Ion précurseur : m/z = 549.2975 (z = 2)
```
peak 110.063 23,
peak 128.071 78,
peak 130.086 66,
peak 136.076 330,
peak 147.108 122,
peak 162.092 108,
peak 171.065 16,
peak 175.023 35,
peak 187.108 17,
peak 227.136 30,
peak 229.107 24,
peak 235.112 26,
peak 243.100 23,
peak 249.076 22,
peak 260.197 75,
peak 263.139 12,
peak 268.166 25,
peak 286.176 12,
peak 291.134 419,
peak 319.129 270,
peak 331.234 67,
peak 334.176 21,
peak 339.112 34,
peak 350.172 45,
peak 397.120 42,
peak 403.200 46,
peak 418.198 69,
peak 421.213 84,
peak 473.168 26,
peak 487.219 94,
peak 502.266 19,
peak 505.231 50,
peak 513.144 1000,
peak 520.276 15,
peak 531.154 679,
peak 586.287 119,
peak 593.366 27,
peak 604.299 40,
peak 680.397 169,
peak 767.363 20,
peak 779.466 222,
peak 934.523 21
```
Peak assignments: 130.086 is y1-NH3, 136.076 is imm Y, 162.092 is a1, 187.108 is int VS, 260.197 is y2, 263.139 is int VY, 268.166 is int VSV-H2O, 286.176 is int VSV, 291.134 is a2, 319.129 is b2, 331.234 is y3, 334.176 is int VYA, 350.172 is int SVY, 418.198 is b3, 487.219 is b4-H2O, 505.231 is b4, 586.287 is b5-H2O, 593.366 is y5, 604.299 is b5, 680.397 is y6, 767.363 is b6, 779.466 is y7
Interpretation: (+26)-YEVSVYALK
Match probability: 85%
Mods: an acetaldehyde adduct on the N-terminus
Calculated monoisotopic mass: 1096.5805 Da
Precursor error: -0.0 ppm
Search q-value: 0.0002
Measured neutral mass: 1096.580 Da
Stretches of unproven order: Y1-E2, L8-K9

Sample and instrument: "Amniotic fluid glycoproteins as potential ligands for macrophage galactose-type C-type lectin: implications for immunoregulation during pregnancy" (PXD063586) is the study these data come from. Derived from Homo sapiens. Experimental condition: material: amniotic fluid. For digestion, trypsin was used. These spectra were measured on Orbitrap Exploris 480.